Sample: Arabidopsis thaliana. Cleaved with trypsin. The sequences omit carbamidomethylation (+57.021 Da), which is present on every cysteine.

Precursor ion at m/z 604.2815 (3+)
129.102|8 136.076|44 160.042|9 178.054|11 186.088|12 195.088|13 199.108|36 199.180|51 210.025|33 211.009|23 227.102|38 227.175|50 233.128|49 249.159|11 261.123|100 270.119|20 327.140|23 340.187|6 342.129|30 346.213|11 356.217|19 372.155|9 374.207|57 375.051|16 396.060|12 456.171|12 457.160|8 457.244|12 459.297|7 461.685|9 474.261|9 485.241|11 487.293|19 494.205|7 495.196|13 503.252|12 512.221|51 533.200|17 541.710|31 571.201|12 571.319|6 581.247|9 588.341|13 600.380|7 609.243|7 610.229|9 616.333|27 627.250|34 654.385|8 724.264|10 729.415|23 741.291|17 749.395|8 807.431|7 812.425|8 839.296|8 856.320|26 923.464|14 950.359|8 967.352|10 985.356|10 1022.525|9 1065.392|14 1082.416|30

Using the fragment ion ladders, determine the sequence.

A neutral mass of 1809.823 Da follows from the precursor at m/z 604.2815 with charge 3+.

y series, C-terminal end first, starting from the mass of water plus a proton (19.018):
y2 270.119: +251.101 = perhaps H + N (order unknown)
y3 327.140: +57.021 = G
y5 512.221: +185.081 = perhaps A + N, or G + Q (order unknown)
y6 627.250: +115.029 = tentatively D
y7 741.291: +114.041 = N
y8 856.320: +115.029 = D
y9 985.356: +129.036 = E
y10 1082.416: +97.060 = P
Spacing between the final y ion and MH+: 728.41 = unidentified residues

b ions read from the N-terminal end; the starting point is a proton (1.007):
b2 227.175: +226.168 = tentatively L/I + L/I
b3 356.217: +129.042 = E
b5 616.333: +260.116 = perhaps L/I + M(+15.99), or P + Y (order unknown)
b6 729.415: +113.082 = L/I

Putting the steps together: (226.168 Da)E(260.116 Da)LPEDN(115.029 Da)(185.081 Da)G(251.101 Da). This is not a full sequence. Any L could be I.

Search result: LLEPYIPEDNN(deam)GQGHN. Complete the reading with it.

226.168 = LL (calculated 226.168)
260.116 = PY (calculated 260.116)
115.029 = N(deam) (calculated 115.027)
185.081 = GQ (calculated 185.080)
251.101 = HN (calculated 251.102)
Calculated mass 1809.817 Da; observed 1809.823 Da.

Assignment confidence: high
Interpreted peaks:
ion	m/z
internal PY	261.123
internal PYI	374.207
y5	512.221
a2	199.180
b2	227.175
internal PY-CO	233.128
immonium Y	136.076
internal EP	227.102
internal EP-CO	199.108
y6	627.250
y10 2+	541.710
internal PED	342.129
y10	1082.416
b5	616.333
y8	856.320
y3	327.140
b6	729.415
y2	270.119
b3	356.217
y10-NH3 2+	533.200
y7	741.291
y10-NH3	1065.392
a5	588.341
internal GH	195.088
y5-NH3	495.196
internal PEDNN(deam)	571.201
internal PEDN	456.171
internal LEPY	503.252
internal GQ	186.088
y7-NH3	724.264
y9	985.356
y9-H2O	967.352
y8-NH3	839.296
internal LEP	340.187